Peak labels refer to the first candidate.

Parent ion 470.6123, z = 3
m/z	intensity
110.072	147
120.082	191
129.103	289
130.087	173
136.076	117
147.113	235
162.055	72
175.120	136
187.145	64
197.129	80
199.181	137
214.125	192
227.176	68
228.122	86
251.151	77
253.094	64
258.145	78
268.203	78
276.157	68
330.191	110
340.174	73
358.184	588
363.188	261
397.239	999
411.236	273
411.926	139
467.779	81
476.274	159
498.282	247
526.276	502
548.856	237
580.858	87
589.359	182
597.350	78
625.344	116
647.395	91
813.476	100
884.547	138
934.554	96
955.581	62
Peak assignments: 147.113 [y1 +K] | 276.157 [y2 +E] | 363.188 [y3 +S] | 476.274 [y4 +I] | 589.359 [y5 +L] | 884.547 [y8 +VT[Dehydrated]L] | 955.581 [y9 +A] | 358.184 [b4] | 228.122 [b5++ +P] | 526.276 [b6 +A] | 625.344 [b7 +V] | 411.236 [b9++ +T[Dehydrated]L] | 934.554 [b10 +L] | 467.779 [b10++] | 129.103 [y1-H2O] | 130.087 [y1-NH3] | 258.145 [y2-H2O] | 340.174 [b4-H2O] | 330.191 [a4] | 498.282 [a6] | 597.350 [a7] | 197.129 [int(T[Dehydrated]L)] | 199.181 [int(LL-CO)] | 227.176 [int(LL)]
Best candidate: RGGSPAVT[Dehydrated]LLISEK
P(correct): 90%
Mods: dehydration on T8
Chemical formula: C62H108N18O19
Theoretical neutral mass: 1408.8038 Da
Precursor mass error: +8.0 ppm
Share of listed intensity explained: 60%
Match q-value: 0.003
From protein: Cyclic GMP-AMP synthase (CGAS, Q8N884)
Residues whose order the peaks leave open: R1-S4, T8-L9

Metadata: The sample originates from Homo sapiens. Proteins were subjected to digestion with trypsin. Note that the data were acquired on Q Exactive with HCD fragmentation.